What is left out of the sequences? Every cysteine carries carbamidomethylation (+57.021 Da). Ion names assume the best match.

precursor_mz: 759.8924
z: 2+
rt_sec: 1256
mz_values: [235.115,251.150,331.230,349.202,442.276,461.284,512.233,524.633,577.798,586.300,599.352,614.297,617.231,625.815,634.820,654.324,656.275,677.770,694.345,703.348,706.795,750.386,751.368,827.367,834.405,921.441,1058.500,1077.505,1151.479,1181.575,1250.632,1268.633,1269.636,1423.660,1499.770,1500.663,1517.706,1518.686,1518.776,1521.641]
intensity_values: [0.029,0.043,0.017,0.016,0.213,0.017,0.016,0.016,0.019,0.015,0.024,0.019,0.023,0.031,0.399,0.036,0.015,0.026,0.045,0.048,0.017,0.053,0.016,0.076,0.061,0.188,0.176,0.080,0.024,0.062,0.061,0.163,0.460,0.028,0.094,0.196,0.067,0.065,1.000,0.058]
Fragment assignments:
* 442.276 = y4
* 834.405 = y7 +YND
* 921.441 = y8 +S
* 1058.500 = y9 +H
* 586.300 = y10^2+ +L
* 1268.633 = y11 +P
* 634.820 = y11^2+
* 703.348 = y12^2+ +H
* 251.150 = b2 +LH
* 461.284 = b4 +PL
* 1077.505 = b9
* 654.324 = y6-17
* 1250.632 = y11-18
* 625.815 = y11-18^2+
* 694.345 = y12-18^2+
* 614.297 = b11-18^2+
* 751.368 = prec-17^2+
* 1518.776 = prec
Top candidate: LHPLHSYNDPAVR (confidence 0.99)
Modified residues: none; Error: -2.4 ppm; Matched intensity: 65%; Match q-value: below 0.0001

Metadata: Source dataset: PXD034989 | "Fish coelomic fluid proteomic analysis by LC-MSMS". The peptides come from proteins digested with trypsin. The instrument in this experiment was timsTOF Pro.